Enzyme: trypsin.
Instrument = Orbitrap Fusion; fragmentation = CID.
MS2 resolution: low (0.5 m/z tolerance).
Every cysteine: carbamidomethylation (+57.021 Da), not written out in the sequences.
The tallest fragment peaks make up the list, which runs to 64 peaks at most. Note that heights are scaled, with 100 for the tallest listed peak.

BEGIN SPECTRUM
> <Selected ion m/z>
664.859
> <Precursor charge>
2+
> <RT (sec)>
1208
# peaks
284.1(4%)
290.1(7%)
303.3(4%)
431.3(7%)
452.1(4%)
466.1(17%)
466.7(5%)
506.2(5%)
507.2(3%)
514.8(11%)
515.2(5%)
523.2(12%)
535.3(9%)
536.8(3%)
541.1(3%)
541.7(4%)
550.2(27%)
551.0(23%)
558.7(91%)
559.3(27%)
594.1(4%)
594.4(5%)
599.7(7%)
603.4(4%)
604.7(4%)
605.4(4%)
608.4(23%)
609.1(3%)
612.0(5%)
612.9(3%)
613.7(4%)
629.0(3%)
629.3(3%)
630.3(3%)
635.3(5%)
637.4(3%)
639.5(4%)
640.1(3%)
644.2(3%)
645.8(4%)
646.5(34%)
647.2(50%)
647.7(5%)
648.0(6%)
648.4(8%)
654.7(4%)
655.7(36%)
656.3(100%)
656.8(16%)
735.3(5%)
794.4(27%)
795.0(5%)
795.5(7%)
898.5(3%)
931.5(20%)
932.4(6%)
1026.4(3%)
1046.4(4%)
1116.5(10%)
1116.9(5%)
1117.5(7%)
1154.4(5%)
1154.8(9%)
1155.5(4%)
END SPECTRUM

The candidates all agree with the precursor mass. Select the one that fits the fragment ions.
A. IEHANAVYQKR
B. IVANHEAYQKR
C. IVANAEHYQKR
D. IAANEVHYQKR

It's B: IVANHEAYQKR. The matched b and y ions number 8 for A, 16 for B, 14 for C and 8 for D.

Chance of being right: 0.99
Peak annotations:
  284.1 b3
  303.3 y2
  431.3 y3
  466.1 y7^2
  523.2 y8^2
  535.3 b5
  558.7 y9^2
  594.4 y4
  608.4 y10^2
  656.3 p-H2O^2
  735.3 b7
  794.4 y6
  898.5 b8
  931.5 y7
  932.4 y7+i
  1026.4 b9
  1116.5 y9
  1154.8 b10